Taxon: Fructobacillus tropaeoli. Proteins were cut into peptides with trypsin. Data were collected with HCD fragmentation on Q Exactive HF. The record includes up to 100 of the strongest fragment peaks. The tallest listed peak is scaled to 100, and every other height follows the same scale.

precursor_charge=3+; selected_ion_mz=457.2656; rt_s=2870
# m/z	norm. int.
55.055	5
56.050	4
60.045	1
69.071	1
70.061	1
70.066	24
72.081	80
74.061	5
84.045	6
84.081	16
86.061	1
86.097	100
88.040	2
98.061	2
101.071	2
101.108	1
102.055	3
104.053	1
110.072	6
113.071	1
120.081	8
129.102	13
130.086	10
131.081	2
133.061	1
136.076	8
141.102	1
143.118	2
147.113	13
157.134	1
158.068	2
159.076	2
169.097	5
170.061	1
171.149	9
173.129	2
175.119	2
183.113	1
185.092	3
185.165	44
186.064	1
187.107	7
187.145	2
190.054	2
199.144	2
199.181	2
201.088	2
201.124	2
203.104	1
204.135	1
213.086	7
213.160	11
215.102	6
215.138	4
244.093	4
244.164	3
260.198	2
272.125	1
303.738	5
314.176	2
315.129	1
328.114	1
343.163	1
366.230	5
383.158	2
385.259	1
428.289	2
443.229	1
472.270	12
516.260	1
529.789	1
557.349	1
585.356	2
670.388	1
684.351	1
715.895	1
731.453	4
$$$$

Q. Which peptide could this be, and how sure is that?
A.
1. LVVDPDFRPALK	0.98

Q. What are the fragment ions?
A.
m/z 86.097: L/I immonium
m/z 72.081: V immonium
m/z 185.165: a2
m/z 70.066: P immonium
m/z 84.081: K-NH3 immonium
m/z 129.102: y1-H2O
m/z 147.113: y1
m/z 472.270: y8(2+)
m/z 213.160: b2
m/z 130.086: y1-NH3
m/z 171.149: VV-CO internal
m/z 120.081: F immonium
m/z 213.086: DP internal
m/z 187.107: VD-CO internal
m/z 215.102: VD internal
m/z 169.097: PA internal
m/z 74.061: y1(2+)
m/z 366.230: y6(2+)
m/z 731.453: y6
m/z 185.092: DP-CO internal
m/z 199.144: VV internal
m/z 428.289: y4
m/z 88.040: D immonium
m/z 260.198: y2
m/z 101.108: K immonium
m/z 529.789: y9(2+)
m/z 328.114: DPD internal
m/z 141.102: PA-CO internal
m/z 684.351: PDFRPA internal

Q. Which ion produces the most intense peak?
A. Ion L/I immonium is the peak at m/z 86.097: the immonium ion of leucine or isoleucine.

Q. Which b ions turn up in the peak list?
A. b2.

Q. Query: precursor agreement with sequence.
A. Theoretical m/z 457.2661; mass error -1.1 ppm.